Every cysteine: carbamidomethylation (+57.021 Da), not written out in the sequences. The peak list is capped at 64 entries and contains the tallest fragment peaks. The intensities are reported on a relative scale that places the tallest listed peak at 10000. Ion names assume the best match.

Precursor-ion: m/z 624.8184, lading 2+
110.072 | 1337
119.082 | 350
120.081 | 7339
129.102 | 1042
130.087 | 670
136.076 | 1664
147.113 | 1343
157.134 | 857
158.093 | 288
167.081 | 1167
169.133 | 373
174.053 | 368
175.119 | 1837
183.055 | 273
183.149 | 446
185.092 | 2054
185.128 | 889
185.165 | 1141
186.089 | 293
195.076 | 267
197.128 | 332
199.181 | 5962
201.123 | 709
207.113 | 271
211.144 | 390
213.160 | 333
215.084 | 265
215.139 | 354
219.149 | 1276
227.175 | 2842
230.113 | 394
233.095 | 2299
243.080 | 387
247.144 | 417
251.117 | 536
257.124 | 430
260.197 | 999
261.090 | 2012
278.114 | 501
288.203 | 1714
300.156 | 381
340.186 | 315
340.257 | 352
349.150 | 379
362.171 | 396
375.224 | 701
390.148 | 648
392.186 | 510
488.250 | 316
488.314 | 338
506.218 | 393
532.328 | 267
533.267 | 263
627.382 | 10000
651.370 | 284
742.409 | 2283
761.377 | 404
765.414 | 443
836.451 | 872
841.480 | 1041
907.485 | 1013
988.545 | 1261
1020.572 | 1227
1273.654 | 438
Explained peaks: F immonium = 120.08 | y1-NH3 = 158.09 | y1 = 175.12 | internal PI-CO = 183.15 | internal PI = 211.14 | internal FV-CO = 219.15 | a2 = 233.10 | b2-H2O = 243.08 | internal FV = 247.14 | b2 = 261.09 | y2 = 288.20 | internal PIE = 340.19 | internal FVD = 362.17 | b3-H2O = 390.15 | y5 = 627.38 | y6 = 742.41 | y7 = 841.48 | y8 = 988.55
Proposed sequence: EMFVDPIELR
Certainty: very high, 99%
PTMs: none
Calculated monoisotopic mass: 1247.6220 Da
Error: +0.2 ppm
Backbone bonds with an ion: 6 of 9
Measured neutral mass: 1247.622 Da
Residues the ladder does not order: E1-M2, P6-E8

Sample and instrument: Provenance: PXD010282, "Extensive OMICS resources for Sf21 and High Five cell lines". The study's record names Spodoptera frugiperda and Trichoplusia ni. The sample: strain: Sf21; material: cells; extract: tryptic peptides, high pH reversed-phase prefractionated; method: MaxQuant Andromeda peak list, HCD FTMS. Protein digestion was performed with trypsin. Multiply charged fragments may be listed at their singly charged m/z, since the data were charge-deconvoluted.